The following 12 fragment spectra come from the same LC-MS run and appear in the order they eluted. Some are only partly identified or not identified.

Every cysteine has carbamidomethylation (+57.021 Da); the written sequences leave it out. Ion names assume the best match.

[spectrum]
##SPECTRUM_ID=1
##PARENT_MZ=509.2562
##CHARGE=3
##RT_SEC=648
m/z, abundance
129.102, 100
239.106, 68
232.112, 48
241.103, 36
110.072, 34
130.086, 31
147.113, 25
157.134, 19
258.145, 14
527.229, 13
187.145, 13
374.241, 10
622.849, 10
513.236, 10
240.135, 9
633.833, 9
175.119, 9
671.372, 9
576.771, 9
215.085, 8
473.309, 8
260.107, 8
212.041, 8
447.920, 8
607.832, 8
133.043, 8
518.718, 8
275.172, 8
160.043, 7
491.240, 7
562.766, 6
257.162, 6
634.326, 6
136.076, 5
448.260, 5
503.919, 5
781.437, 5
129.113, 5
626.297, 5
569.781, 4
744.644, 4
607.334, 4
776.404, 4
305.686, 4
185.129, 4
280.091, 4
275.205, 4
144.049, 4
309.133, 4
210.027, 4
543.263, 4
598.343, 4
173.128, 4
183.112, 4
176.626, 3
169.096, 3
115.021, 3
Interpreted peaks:
147.113 y_1+
275.172 y_2+
374.241 y_3+
473.309 y_4+
305.686 y_5++
781.437 y_7+
569.781 y_10++
633.833 y_11++
260.107 b_2+
527.229 b_9++
576.771 b_10++
626.297 b_11++
129.102 y_1-H2O+
130.086 y_1-NH3+
257.162 y_2-H2O+
258.145 y_2-NH3+
518.718 b_9-NH3++
133.043 a_1+
232.112 a_2+
309.133 internal-GNH
110.072 imm H
Sequences that fit: {"CVKDQNGNHVVQK": "firm"}

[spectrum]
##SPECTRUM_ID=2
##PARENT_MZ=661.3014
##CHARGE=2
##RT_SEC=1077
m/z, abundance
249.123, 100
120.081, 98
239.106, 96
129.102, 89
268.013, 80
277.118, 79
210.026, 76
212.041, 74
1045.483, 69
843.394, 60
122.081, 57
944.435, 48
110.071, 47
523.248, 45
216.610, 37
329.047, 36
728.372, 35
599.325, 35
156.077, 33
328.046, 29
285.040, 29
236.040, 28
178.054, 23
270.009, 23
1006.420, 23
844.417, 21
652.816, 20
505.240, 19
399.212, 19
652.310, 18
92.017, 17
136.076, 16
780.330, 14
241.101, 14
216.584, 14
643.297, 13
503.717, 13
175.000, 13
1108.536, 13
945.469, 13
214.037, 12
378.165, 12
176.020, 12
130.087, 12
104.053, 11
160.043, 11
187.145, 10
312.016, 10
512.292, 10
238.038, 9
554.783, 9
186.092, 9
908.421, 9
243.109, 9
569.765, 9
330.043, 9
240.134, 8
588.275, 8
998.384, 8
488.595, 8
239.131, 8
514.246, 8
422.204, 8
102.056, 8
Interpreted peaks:
514.246 y_4+
1045.483 y_8+
523.248 y_8++
277.118 b_2+
780.330 y_6-NH3+
588.275 y_9-NH3++
102.056 a_1+
249.123 a_2+
110.071 imm H
120.081 imm F
Sequences that fit: {"EFFTPWHDSR": "tentative", "EFTFPWHDSR": "speculative"}

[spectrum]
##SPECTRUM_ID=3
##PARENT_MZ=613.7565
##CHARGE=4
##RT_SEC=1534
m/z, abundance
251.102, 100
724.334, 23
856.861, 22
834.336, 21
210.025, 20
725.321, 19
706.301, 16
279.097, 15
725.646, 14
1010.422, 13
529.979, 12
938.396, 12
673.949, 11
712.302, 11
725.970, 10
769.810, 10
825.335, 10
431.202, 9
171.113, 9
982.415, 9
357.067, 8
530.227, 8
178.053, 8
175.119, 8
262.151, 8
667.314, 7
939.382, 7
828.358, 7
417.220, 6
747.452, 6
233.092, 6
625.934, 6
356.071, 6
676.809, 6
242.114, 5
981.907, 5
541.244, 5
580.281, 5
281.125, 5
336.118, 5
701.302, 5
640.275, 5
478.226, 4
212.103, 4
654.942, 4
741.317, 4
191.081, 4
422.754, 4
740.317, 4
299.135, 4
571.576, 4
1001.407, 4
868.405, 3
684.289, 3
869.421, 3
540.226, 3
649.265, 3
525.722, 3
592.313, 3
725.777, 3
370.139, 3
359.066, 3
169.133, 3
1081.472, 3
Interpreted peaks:
175.119 y_1+
417.220 y_4+
580.281 y_5+
667.314 y_6+
724.334 y_7+
431.202 y_8++
1081.472 y_10+
541.244 y_10++
676.809 y_12++
828.358 y_15++
856.861 y_16++
571.576 y_16+++
938.396 y_17++
625.934 y_17+++
981.907 y_18++
654.942 y_18+++
1010.422 y_19++
673.949 y_19+++
706.301 y_20+++
529.979 y_20++++
279.097 b_2+
336.118 b_3+
1001.407 y_19-H2O++
251.102 a_2+
212.103 internal-GPG
242.114 internal-PGS
299.135 internal-GPGS
530.227 y_20++++ iso1
982.415 y_18++ iso1
Sequences that fit: {"DYGPGSYGGMDRDYGHGSYGGQR": "firm"}

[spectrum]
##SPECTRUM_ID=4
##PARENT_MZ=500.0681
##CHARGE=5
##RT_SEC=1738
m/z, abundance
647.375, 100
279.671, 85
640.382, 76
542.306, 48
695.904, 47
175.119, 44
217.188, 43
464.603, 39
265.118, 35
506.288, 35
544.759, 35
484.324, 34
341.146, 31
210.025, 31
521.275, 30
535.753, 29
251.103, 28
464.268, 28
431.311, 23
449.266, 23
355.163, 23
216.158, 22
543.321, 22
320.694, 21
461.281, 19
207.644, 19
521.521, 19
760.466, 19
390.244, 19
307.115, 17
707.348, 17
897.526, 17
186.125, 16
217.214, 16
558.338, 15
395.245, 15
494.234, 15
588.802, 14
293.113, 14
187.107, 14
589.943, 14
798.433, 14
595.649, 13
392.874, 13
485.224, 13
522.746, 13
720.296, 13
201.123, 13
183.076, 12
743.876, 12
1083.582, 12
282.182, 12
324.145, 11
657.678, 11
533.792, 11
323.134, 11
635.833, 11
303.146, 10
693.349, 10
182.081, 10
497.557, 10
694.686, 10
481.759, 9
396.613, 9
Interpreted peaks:
175.119 y_1+
431.311 y_3+
216.158 y_3++
647.375 y_5+
760.466 y_6+
897.526 y_7+
449.266 y_7++
542.306 y_8++
695.904 y_11++
464.268 y_11+++
207.644 y_3-NH3++
533.792 y_8-NH3++
494.234 b_9-H2O++
544.759 b_10-H2O++
464.603 y_11+++ iso1
Sequences that fit: {"QGDVYRQGTTPPIWHLTDKKR": "good"}

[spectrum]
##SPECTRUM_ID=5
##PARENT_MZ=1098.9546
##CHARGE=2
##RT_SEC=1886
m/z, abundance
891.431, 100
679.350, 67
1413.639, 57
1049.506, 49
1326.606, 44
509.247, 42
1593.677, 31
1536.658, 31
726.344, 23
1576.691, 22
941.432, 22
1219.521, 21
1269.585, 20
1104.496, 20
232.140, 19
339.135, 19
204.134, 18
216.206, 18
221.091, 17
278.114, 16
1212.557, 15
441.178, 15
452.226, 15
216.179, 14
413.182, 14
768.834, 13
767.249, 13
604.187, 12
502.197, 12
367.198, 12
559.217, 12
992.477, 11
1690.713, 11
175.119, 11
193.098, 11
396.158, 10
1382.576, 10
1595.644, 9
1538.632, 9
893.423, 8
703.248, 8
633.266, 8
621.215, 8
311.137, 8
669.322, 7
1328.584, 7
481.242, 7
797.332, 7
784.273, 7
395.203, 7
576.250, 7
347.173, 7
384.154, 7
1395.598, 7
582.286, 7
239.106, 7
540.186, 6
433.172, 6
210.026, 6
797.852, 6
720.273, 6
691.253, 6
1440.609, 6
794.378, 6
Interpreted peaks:
175.119 y_1+
232.140 y_2+
395.203 y_3+
452.226 y_4+
509.247 y_5+
679.350 y_7+
794.378 y_8+
891.431 y_9+
992.477 y_10+
1049.506 y_11+
1212.557 y_12+
1269.585 y_13+
1326.606 y_14+
1413.639 y_15+
1576.691 y_16+
621.215 b_6+
784.273 b_7+
604.187 b_6-NH3+
720.273 b_7-CH4SO+
767.249 b_7-NH3+
193.098 internal-GY-CO
221.091 internal-GY
278.114 internal-NY
Sequences that fit: {"MGM(+15.99)GNNYSGGYGTPDGLGGYGR": "tentative", "M(+15.99)GMGNNYSGGYGTPDGLGGYGR": "tentative"}

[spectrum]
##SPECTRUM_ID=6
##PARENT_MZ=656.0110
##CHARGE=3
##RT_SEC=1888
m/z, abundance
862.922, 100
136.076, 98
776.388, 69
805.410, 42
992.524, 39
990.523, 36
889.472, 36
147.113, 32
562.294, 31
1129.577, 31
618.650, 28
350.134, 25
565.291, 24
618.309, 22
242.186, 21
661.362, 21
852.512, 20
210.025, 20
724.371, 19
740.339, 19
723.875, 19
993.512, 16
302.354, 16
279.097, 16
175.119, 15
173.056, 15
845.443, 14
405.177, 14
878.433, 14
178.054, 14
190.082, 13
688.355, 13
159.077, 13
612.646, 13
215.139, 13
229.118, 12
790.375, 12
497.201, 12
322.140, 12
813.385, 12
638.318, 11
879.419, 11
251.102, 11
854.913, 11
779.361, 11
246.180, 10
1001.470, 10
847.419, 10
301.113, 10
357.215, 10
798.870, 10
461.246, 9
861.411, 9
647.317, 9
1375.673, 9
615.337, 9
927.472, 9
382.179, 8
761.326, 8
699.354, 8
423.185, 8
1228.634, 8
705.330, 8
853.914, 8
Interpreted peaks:
147.113 y_1+
246.180 y_2+
845.443 y_8+
992.524 y_9+
1129.577 y_10+
565.291 y_10++
1228.634 y_11+
688.355 y_12++
723.875 y_13++
805.410 y_14++
862.922 y_15++
242.186 b_2+
357.215 b_3+
853.914 y_15-H2O++
350.134 internal-DYA
497.201 internal-DYAF
136.076 imm Y
724.371 y_13++ iso1
Sequences that fit: {"LKDYAFVHFEDRGAAVK": "firm"}

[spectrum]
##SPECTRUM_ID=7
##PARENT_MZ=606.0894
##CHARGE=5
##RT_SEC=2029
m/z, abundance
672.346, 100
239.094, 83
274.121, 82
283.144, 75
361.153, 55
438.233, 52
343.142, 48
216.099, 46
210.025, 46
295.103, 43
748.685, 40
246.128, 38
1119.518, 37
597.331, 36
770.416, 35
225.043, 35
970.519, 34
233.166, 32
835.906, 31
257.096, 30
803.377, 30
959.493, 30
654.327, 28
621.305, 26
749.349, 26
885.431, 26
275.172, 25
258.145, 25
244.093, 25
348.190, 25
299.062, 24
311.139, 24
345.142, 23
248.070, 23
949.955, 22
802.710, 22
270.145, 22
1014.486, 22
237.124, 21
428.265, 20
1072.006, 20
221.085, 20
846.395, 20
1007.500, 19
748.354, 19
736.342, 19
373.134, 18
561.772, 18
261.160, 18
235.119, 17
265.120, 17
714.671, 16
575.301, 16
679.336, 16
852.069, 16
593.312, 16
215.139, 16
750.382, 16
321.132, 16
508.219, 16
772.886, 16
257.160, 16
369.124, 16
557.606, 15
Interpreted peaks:
275.172 y_2+
438.233 y_3+
575.301 y_4+
672.346 y_5+
959.493 y_8+
1119.518 y_9+
736.342 y_12++
835.906 y_14++
557.606 y_14+++
949.955 y_16++
1014.486 y_17++
714.671 y_18+++
748.354 y_19+++
802.710 y_20+++
274.121 b_2+
361.153 b_3+
621.305 b_5+
257.160 y_2-H2O+
258.145 y_2-NH3+
343.142 b_3-H2O+
246.128 a_2+
593.312 a_5+
345.142 internal-TNE
348.190 internal-SLF
373.134 internal-NEE
508.219 internal-CSLF
748.685 y_19+++ iso1
Sequences that fit: {"LCSLFYTNEEVAKNTHCSSLPHYQK": "firm"}

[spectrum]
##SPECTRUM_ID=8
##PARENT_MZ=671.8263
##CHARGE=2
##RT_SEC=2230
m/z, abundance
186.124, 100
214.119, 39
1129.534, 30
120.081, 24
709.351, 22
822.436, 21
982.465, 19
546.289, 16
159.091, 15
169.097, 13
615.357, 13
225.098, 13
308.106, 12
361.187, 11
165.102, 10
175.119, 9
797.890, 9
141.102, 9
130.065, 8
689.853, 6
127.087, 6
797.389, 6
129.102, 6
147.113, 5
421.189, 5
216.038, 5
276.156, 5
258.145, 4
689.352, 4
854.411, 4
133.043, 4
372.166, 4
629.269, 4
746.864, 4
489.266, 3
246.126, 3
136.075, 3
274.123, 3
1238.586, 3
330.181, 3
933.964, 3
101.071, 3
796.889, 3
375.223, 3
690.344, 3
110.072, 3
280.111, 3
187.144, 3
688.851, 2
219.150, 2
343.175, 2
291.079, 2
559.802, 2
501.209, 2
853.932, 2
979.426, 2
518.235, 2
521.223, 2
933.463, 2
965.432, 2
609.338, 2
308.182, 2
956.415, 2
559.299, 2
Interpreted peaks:
147.113 y_1+
276.156 y_2+
709.351 y_6+
822.436 y_7+
521.223 b_4+
129.102 y_1-H2O+
258.145 y_2-H2O+
101.071 imm Q
120.081 imm F
Sequences that fit: {"MFQNLQGTFEK": "good"}

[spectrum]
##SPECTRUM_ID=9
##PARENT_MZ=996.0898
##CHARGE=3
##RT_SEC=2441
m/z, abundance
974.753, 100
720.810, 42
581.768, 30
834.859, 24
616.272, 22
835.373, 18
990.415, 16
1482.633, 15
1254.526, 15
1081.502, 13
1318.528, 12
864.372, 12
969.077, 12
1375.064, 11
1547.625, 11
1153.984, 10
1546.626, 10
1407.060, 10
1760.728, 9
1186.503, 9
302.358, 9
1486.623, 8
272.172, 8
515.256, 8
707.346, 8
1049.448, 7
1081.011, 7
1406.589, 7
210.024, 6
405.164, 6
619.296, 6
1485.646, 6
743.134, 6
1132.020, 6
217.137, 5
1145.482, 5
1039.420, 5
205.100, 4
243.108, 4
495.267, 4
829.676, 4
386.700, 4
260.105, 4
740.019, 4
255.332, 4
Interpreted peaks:
616.272 y_4+
581.768 y_8++
720.810 y_10++
834.859 y_12++
515.256 b_5+
1318.528 b_12+
1546.626 b_14+
1406.589 b_23++
1145.482 y_8-NH3+
1153.984 y_18-H2O++
1407.060 y_23-NH3++
864.372 b_8-H2O+
1039.420 b_10-NH3+
1186.503 b_11-NH3+
1760.728 b_16-CH4SO+
974.753 prec-CH4SO+++
990.415 prec-NH3+++
1547.625 b_14+ iso1
Sequences that fit: {"RSAAEM(+15.99)YGSSFDLDYDFQRDYYDR": "good"}

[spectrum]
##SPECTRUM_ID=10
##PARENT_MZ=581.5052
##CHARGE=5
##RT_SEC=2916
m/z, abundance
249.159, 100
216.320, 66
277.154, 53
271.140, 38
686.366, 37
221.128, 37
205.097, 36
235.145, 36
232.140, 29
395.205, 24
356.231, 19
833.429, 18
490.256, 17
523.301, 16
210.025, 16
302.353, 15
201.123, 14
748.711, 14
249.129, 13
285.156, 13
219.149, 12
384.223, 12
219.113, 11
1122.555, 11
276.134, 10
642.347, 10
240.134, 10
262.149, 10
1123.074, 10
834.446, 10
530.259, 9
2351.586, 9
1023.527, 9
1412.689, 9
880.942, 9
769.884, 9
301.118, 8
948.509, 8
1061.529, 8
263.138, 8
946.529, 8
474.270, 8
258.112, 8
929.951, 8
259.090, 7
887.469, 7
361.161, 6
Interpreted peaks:
232.140 y_2+
395.205 y_3+
523.301 y_4+
262.149 y_4++
686.366 y_5+
833.429 y_6+
946.529 y_7+
1061.529 y_8+
1023.527 y_16++
1122.555 y_18++
748.711 y_18+++
277.154 b_2+
530.259 b_5-NH3+
249.159 a_2+
235.145 internal-YV-CO
263.138 internal-YV
271.140 internal-VGN
285.156 internal-GNL
384.223 internal-VGNL
Sequences that fit: {"IYVGNLPTDVREKDLEDLFYKYGR": "good"}

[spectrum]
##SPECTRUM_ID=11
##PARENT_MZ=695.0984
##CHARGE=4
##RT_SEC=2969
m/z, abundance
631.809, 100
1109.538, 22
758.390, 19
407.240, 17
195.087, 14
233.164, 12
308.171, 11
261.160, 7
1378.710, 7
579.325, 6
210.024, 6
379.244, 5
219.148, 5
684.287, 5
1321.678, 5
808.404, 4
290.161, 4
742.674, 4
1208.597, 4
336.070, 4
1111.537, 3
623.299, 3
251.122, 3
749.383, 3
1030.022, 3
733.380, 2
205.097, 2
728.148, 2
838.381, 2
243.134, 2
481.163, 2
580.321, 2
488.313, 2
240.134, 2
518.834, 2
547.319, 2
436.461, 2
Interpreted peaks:
579.325 y_5+
631.809 y_11++
195.087 b_2+
308.171 b_3+
407.240 b_4+
758.390 b_13++
623.299 y_11-NH3++
749.383 b_13-H2O++
379.244 a_4+
Sequences that fit: {"HGLVPFAFVRFEDPRDAEDAIYGR": "tentative"}

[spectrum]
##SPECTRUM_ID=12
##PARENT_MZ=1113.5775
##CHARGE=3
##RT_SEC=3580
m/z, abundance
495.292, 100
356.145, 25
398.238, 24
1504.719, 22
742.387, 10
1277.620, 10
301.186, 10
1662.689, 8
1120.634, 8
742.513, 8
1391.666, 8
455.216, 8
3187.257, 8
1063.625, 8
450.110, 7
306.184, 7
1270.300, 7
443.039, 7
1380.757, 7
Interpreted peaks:
301.186 y_3+
398.238 y_4+
495.292 y_5+
1063.625 y_10+
1120.634 y_11+
1380.757 y_26++
1277.620 b_11+
1391.666 b_13+
1504.719 b_14+
356.145 internal-PEE
455.216 internal-PEEV
Sequences that fit: {"SLQYSRQEGLDGGLPEEVLFGNLDLLPPPGK": "good"}

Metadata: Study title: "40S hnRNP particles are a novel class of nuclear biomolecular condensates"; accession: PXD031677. The sample is from Homo sapiens. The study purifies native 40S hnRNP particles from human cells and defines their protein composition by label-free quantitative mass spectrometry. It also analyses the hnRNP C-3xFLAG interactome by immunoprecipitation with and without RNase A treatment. Proteolysis: trypsin.